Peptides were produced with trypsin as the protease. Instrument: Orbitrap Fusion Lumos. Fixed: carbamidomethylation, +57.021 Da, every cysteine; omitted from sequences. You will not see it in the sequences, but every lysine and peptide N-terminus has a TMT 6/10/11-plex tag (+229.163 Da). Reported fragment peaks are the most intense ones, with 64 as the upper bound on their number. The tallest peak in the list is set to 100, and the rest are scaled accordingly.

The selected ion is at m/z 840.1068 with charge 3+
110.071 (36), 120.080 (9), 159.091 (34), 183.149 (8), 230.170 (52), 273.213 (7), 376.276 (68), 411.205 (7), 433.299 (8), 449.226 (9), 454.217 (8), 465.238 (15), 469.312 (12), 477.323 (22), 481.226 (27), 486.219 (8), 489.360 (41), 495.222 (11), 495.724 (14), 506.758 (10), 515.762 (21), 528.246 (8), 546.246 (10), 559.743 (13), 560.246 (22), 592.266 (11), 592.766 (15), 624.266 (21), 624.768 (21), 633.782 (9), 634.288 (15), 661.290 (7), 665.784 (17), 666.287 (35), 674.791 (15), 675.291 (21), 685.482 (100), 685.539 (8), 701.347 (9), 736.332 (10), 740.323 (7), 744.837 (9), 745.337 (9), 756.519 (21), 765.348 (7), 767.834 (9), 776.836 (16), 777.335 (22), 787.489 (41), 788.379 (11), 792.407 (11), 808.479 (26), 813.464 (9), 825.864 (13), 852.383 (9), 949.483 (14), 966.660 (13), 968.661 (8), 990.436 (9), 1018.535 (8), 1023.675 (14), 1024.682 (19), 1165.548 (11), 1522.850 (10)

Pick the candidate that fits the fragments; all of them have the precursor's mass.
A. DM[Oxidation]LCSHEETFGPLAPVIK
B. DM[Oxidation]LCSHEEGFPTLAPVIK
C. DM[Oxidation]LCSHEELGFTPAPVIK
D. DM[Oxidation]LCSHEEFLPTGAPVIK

Candidate A.

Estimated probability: 99%
Fragment matches:
* 110.071 = imm H
* 120.080 = imm F
* 230.170 = tag ion
* 376.276 = y1
* 486.219 = b6-18(2+)
* 489.360 = y2
* 495.222 = b6(2+)
* 559.743 = b7(2+)
* 624.266 = b8(2+)
* 624.768 = b8(2+) M+1
* 665.784 = b9-18(2+)
* 674.791 = b9(2+)
* 675.291 = b9(2+) M+1
* 685.482 = y4
* 701.347 = b4-64
* 756.519 = y5
* 765.348 = b4
* 767.834 = b11-18(2+)
* 776.836 = b11(2+)
* 777.335 = b11(2+) M+1
* 788.379 = b5-64
* 852.383 = b5
* 966.660 = y7
* 1023.675 = y8